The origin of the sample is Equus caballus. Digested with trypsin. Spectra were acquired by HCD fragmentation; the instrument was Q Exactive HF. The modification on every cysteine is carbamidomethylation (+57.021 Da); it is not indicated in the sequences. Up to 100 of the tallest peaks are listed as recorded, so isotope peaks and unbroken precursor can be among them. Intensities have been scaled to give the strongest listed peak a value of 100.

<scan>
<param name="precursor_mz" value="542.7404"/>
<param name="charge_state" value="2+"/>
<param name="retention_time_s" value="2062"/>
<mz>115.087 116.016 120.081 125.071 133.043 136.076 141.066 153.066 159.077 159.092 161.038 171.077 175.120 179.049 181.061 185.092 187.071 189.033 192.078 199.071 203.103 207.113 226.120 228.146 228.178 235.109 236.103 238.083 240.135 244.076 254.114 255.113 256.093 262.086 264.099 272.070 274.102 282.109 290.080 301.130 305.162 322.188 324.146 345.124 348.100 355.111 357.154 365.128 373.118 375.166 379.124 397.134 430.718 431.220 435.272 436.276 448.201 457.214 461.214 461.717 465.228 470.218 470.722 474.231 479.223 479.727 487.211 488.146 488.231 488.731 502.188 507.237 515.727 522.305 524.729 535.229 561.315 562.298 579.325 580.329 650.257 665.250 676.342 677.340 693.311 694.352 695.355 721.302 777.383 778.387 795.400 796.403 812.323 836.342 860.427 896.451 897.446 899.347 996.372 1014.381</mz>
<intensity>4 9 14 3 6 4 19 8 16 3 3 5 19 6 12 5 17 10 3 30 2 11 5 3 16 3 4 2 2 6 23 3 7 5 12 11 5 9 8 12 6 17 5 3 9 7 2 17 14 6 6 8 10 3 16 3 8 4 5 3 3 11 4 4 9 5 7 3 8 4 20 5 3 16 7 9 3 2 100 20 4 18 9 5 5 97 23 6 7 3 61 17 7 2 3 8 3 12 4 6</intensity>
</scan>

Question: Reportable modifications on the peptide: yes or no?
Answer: Yes; formylation on the N-terminus.

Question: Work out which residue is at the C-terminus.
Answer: Arginine [R].

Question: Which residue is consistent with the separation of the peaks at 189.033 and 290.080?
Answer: The match is threonine (T): gap 101.047, residue mass 101.048.

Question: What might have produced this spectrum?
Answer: [Formyl]-CTTDGSLFR (90%)

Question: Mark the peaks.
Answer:
579.325: y5
694.352: y6
795.400: y7
695.355: y6 iso1
580.329: y5 iso1
175.120: y1
796.403: y7 iso1
322.188: y2
522.305: y4
435.272: y3
373.118: b3-H2O
120.081: imm(F)
272.070: b2-H2O
189.033: b1
676.342: y6-H2O
290.080: b2
896.451: y8
777.383: y7-H2O
256.093: internal TDG-H2O
305.162: y2-NH3
133.043: imm(C(cam))
274.102: internal TDG
262.086: a2
677.340: y6-H2O iso1
185.092: internal TT-H2O
436.276: y3 iso1
561.315: y5-H2O
161.038: a1
488.146: b4-H2O
778.387: y7-H2O iso1
562.298: y5-NH3
203.103: internal TT

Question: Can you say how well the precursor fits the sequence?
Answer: The m/z calculates to 542.7400, so the error is +0.7 ppm.

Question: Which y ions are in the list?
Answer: y1, y2, y3, y4, y5, y6, y7 and y8.

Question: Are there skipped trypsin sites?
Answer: No site was missed.